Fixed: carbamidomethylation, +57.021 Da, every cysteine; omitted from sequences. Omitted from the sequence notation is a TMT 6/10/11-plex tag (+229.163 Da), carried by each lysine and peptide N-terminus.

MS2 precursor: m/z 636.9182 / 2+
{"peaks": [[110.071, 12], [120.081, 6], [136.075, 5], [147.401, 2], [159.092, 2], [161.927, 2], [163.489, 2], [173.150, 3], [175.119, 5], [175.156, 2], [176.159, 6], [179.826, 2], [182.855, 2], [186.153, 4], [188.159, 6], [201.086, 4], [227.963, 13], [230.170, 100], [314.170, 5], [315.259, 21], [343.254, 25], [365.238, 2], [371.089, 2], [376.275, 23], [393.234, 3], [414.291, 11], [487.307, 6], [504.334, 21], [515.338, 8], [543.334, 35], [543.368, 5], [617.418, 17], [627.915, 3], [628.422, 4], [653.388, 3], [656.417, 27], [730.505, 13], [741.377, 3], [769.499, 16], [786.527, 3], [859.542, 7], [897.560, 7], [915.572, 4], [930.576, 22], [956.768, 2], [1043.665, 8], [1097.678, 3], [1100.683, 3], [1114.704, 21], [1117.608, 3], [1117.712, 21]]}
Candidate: IAELLQK
Certainty: medium
Also possible: IAEIIQK, very low
Fragment matches (first sequence):
230.17 tag ion
543.33 b(3)
656.42 b(4)
343.25 b(1)
376.28 y(1)
930.58 y(6)
315.26 a(1)
504.33 y(2)
617.42 y(3)
769.50 b(5)
730.51 y(4)
414.29 b(2)
515.34 a(3)
897.56 b(6)
859.54 y(5)
487.31 y(2)-17
314.17 internal-AEL
201.09 internal-AE
628.42 a(4)
627.92 precursor-18(2+)

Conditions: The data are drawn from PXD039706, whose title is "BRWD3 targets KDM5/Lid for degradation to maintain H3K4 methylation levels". The material is from Drosophila melanogaster. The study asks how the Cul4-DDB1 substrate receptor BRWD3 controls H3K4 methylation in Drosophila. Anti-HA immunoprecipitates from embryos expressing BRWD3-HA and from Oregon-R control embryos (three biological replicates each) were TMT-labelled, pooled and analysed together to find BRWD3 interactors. Sample details: material: embryos; time: 18-24 h after egg laying; extract: anti-HA immunoprecipitation; mixed conditions: BRWD3-HA IP and Oregon-R control IP, 3 replicates each. The enzyme used for digestion was trypsin. How were the spectra acquired? On Orbitrap Fusion, using HCD.